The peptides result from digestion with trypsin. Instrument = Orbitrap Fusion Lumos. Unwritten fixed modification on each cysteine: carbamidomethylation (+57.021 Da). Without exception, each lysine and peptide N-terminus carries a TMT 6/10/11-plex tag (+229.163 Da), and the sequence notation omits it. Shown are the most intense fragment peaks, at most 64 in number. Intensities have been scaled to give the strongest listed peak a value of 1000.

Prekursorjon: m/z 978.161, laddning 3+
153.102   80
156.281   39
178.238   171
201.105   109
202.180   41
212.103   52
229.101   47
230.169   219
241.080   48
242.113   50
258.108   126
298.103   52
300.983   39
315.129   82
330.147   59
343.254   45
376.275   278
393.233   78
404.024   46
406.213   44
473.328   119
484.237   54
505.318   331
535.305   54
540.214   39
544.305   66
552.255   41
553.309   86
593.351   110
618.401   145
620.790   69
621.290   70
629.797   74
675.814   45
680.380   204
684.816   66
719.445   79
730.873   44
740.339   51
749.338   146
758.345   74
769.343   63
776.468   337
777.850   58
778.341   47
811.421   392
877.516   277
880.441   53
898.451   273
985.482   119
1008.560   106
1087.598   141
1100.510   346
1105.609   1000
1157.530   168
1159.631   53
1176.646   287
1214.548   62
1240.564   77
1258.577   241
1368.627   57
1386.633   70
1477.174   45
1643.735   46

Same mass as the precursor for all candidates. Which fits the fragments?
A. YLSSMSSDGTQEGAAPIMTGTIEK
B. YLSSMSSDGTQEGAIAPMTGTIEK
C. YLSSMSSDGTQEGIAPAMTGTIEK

Choice B (YLSSMSSDGTQEGAIAPMTGTIEK).

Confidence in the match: 99%
Matched peaks: internal PM-CO 201.105, internal PM 229.101, tag ion 230.169, internal QE 258.108, internal QEG 315.129, internal PMT 330.147, y(1) 376.275, b(1) 393.233, y(2) 505.318, y(8)-H2O++ 544.305, y(8)++ 553.309, b(3) 593.351, y(3) 618.401, b(4) 680.380, y(4) 719.445, y(5) 776.468, b(5) 811.421, y(6) 877.516, b(6)-H2O 880.441, b(6) 898.451, b(7) 985.482, y(7) 1008.560, y(8)-H2O 1087.598, b(8) 1100.510, y(8) 1105.609, b(9) 1157.530, y(9) 1176.646, b(10)-H2O 1240.564, b(10) 1258.577, b(11)-H2O 1368.627, b(11) 1386.633, b(14) 1643.735